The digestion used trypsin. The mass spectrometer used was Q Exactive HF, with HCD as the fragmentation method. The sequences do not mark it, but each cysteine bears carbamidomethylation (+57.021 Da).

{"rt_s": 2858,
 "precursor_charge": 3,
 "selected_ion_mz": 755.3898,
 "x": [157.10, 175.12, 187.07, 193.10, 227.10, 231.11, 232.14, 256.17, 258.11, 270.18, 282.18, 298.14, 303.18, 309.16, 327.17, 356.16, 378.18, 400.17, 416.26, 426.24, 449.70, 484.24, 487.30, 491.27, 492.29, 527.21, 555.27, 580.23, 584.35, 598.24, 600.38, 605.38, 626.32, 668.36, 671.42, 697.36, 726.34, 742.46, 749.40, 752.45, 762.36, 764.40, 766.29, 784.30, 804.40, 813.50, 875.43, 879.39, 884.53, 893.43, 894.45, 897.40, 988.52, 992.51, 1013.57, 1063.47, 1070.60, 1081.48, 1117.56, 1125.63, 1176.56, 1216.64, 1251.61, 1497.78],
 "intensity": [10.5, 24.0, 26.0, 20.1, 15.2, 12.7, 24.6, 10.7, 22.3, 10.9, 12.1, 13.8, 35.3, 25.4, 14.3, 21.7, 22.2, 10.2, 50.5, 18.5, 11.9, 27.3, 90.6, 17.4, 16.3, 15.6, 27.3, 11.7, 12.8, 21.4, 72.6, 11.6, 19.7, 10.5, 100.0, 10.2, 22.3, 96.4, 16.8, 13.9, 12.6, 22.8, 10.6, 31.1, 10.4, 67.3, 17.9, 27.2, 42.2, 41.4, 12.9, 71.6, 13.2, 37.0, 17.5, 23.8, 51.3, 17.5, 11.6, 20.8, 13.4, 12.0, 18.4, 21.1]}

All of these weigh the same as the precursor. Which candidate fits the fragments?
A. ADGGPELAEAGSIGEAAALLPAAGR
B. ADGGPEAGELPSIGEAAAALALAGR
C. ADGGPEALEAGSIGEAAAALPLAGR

Answer: B (ADGGPEAGELPSIGEAAAALALAGR). Totals of matched b and y ions: 6 for A, 16 for B and 7 for C.

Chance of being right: 99%
Peak annotations: 175.12 is y1 +R, 232.14 is y2 +G, 303.18 is y3 +A, 416.26 is y4 +L, 487.30 is y5 +A, 600.38 is y6 +L, 671.42 is y7 +A, 742.46 is y8 +A, 813.50 is y9 +A, 884.53 is y10 +A, 1013.57 is y11 +E, 1070.60 is y12 +G, 187.07 is b2 +AD, 527.21 is b6, 897.40 is b10, 1081.48 is b12 +PS, 580.23 is b7-H2O, 766.29 is b9-H2O, 879.39 is b10-H2O, 1063.47 is b12-H2O, 1176.56 is b13-H2O, 227.10 is int. PE, 256.17 is int. AAL, 258.11 is int. EAG, 298.14 is int. PEA, 555.27 is int. PSIGEA